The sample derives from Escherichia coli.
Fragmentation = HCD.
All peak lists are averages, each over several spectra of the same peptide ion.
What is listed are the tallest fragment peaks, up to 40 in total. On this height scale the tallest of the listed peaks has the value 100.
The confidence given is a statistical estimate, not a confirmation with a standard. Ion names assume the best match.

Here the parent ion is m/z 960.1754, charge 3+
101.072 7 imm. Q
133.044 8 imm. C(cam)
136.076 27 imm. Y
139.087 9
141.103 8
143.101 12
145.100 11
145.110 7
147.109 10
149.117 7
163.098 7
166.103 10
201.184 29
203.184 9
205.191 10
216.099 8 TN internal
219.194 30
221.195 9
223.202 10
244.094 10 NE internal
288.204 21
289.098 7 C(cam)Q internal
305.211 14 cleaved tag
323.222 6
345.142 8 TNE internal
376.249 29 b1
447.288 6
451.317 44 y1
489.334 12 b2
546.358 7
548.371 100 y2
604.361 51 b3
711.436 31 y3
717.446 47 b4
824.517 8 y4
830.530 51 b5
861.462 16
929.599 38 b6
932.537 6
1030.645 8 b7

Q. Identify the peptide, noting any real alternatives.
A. (itraq8)-ALDIIVTC(cam)QGGDYTNEIYPK(itraq8)
Confidence: 0.99

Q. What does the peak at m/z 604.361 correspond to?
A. Peak m/z 604.361 -> b3: the first 3 residues (ALD), charge 1+.